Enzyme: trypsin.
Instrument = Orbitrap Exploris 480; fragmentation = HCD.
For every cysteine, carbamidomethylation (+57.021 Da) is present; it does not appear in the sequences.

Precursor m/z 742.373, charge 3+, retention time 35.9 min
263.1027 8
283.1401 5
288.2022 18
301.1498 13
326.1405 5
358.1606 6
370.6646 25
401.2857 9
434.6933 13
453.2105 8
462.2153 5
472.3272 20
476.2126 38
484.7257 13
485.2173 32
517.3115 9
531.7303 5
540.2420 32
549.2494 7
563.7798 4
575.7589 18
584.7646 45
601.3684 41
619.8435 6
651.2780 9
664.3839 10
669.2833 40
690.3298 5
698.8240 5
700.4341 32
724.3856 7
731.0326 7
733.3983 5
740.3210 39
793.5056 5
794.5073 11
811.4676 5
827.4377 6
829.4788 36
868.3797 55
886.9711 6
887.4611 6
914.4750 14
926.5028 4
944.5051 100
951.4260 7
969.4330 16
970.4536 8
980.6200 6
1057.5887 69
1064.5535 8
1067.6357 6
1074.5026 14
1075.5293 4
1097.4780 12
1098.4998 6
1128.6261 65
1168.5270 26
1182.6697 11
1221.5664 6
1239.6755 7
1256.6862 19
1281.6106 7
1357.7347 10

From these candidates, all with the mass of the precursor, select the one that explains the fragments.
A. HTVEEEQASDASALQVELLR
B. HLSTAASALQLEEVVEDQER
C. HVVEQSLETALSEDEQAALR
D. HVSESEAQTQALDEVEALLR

D (HVSESEAQTQALDEVEALLR). For the b and y ions, the match counts are 2 for A, 0 for B, 1 for C and 26 for D.

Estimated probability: 99%
Annotated peaks: 944.5051 (y8); 1057.5887 (y9); 1128.6261 (y10); 868.3797 (b8); 584.7646 (b11^2+); 601.3684 (y5); 669.2833 (b6); 740.3210 (b7); 476.2126 (b9-18^2+); 829.4788 (y7); 700.4341 (y6); 485.2173 (b9^2+); 540.2420 (b5); 1168.5270 (b11); 370.6646 (b7^2+); 472.3272 (y4); 1256.6862 (y11); 288.2022 (y2); 575.7589 (b11-18^2+); 969.4330 (b9); 301.1498 (AQT internal); 434.6933 (b8^2+); 1097.4780 (b10); 1357.7347 (y12); 401.2857 (y3); 651.2780 (b6-18); 453.2105 (b4); 549.2494 (b10^2+); 951.4260 (b9-18); 1281.6106 (b12); 619.8435 (y11-18^2+); 358.1606 (LDE internal); 811.4676 (y7-18); 326.1405 (b6-18^2+); 698.8240 (b13^2+); 283.1401 (AQT-18 internal); 926.5028 (y8-18)
Further peaks fit a co-eluting peptide: DFFCSYFGATLR (2+, m/z 742.34): 263.1027 (b2); 517.3115 (y5); 827.4377 (y7); 914.4750 (y8); 1074.5026 (y9); 1221.5664 (y10)